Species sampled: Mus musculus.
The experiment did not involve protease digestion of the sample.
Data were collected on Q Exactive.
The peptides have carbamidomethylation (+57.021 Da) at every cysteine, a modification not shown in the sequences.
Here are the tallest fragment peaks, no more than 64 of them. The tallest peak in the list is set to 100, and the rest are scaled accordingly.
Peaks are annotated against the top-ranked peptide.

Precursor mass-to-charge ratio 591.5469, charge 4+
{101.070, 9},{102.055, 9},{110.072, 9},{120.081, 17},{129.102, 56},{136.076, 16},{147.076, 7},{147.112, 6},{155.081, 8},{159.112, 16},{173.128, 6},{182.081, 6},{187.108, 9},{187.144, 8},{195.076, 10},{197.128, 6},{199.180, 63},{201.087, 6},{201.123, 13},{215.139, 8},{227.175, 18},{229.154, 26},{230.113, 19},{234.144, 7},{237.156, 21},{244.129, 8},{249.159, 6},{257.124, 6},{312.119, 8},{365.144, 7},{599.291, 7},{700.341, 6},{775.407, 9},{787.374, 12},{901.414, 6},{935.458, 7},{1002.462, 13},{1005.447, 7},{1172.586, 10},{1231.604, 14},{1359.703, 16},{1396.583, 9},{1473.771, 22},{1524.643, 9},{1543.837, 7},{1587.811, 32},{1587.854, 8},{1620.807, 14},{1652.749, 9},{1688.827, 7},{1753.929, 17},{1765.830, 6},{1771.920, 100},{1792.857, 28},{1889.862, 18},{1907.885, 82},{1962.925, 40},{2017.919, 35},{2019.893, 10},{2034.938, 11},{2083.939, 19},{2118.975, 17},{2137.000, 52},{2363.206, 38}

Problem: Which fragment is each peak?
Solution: 101.070 = immonium Q; 120.081 = immonium F; 136.076 = immonium Y; 182.081 = y1; 199.180 = a2; 227.175 = b2; 599.291 = y4; 700.341 = y5; 787.374 = y6; 901.414 = y7; 1002.462 = y8; 1231.604 = y10; 1359.703 = y11; 1620.807 = y13; 1792.857 = y15; 1889.862 = y16-H2O; 1907.885 = y16; 2017.919 = y17-H2O; 2118.975 = y18-H2O; 2137.000 = y18

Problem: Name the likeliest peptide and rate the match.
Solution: IITQDGDNFKTKTNSTFRNY (0.99)

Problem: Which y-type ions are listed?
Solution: y1, y4, y5, y6, y7, y8, y10, y11, y13, y15, y16 and y18.